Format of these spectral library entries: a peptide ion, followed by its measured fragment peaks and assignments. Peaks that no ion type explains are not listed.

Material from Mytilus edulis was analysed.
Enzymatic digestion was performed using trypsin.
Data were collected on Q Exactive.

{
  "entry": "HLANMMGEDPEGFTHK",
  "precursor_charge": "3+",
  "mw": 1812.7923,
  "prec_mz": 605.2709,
  "MZ": [129.102, 130.086, 147.112, 251.148, 266.160, 284.170, 302.096, 408.202, 436.227, 567.265, 571.289, 589.305, 698.311, 700.332, 718.344, 755.330, 815.400],
  "abundance": [999, 325, 578, 485, 182, 409, 135, 148, 482, 949, 138, 418, 189, 135, 152, 200, 743],
  "ann": ["y1-H2O", "y1-NH3", "y1", "b2", "y2-H2O", "y2", "int(GED)", "y7++", "b4", "b5", "y5-H2O", "y5", "b6", "y6-H2O", "y6", "b7", "y7"]
}
Match probability: 0.99

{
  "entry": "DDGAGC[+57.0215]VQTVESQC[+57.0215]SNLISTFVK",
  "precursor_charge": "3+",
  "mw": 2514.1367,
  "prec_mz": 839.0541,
  "MZ": [173.127, 201.122, 202.081, 203.066, 216.098, 218.058, 229.117, 231.061, 246.181, 288.082, 318.145, 336.157, 359.119, 393.248, 416.138, 445.188, 494.300, 581.329, 675.237, 694.412, 803.297, 807.494, 886.332, 904.348, 921.529, 986.397, 1003.424, 1008.567, 1168.604, 1383.694],
  "abundance": [70, 110, 57, 95, 93, 83, 97, 365, 221, 442, 52, 62, 94, 103, 70, 72, 74, 999, 113, 487, 122, 318, 249, 214, 268, 90, 80, 456, 579, 79],
  "ann": ["int(TV-CO)", "int(TV)", "int(SN)", "a2", "int(SQ)", "int(GC[+57.0215])", "int(VE)", "b2", "y2", "b3", "int(STF-H2O)", "int(STF)", "b4", "y3", "b5", "int(GC[+57.0215]VQ)", "y4", "y5", "b7", "y6", "b8", "y7", "b9-H2O", "b9", "y8", "b10-NH3", "b10", "y9", "y10", "y12"]
}
Match probability: 0.99

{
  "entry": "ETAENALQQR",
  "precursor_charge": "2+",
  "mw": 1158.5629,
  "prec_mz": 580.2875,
  "MZ": [84.045, 86.097, 87.055, 101.071, 102.055, 145.097, 158.092, 173.091, 175.119, 201.086, 203.102, 213.086, 231.097, 244.092, 284.121, 286.151, 297.117, 303.176, 315.129, 386.168, 414.208, 431.235, 527.298, 544.318, 598.242, 615.357, 712.369, 729.398, 840.433, 841.417, 858.439, 929.481],
  "abundance": [522, 799, 92, 274, 535, 58, 210, 242, 492, 310, 288, 435, 204, 107, 185, 85, 71, 441, 199, 59, 202, 616, 58, 692, 237, 565, 96, 999, 98, 247, 624, 734],
  "ann": ["imm(E-H2O)", "imm(L/I)", "imm(N)", "imm(Q)", "a1", "int(TA-CO)", "y1-NH3", "int(TA)", "y1", "int(AE)", "a2", "b2-H2O", "b2", "int(EN)", "b3-H2O", "y2-NH3", "int(AEN-H2O)", "y2", "int(AEN)", "int(AENA)", "y3-NH3", "y3", "y4-NH3", "y4", "b6-H2O", "y5", "y6-NH3", "y6", "y7-H2O", "y7-NH3", "y7", "y8"]
}
Match probability: 0.99

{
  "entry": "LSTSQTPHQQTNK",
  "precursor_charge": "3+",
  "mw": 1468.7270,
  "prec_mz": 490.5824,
  "MZ": [110.072, 129.102, 130.086, 147.113, 161.092, 171.077, 173.129, 189.087, 201.123, 212.103, 216.098, 230.113, 235.119, 261.156, 266.124, 299.135, 317.145, 362.205, 363.177, 378.194, 426.720, 473.235, 532.762, 584.791, 592.281, 600.307, 601.295, 618.324, 635.306, 706.327, 755.381, 834.414, 835.412, 852.432, 953.479],
  "abundance": [195, 881, 168, 208, 173, 193, 468, 162, 216, 100, 278, 144, 211, 110, 77, 86, 84, 133, 100, 118, 204, 102, 95, 141, 88, 115, 108, 200, 77, 78, 226, 97, 154, 999, 242],
  "ann": ["imm(H)", "y1-H2O", "y1-NH3", "y1", "int(ST-CO)", "int(ST-H2O)", "a2", "int(ST)", "b2", "int(QT-H2O)", "int(SQ)", "int(QT)", "int(PH)", "y2", "int(HQ)", "int(TSQ-H2O)", "int(TSQ)", "y3", "int(PHQ)", "y6++", "b8++", "y4-NH3", "y9-NH3++", "y10++", "int(PHQQT)", "b6-H2O", "y5-NH3", "y5", "y11++", "int(PHQQTN)", "y6", "b8-H2O", "y7-NH3", "b8", "y8"]
}
Match probability: 0.99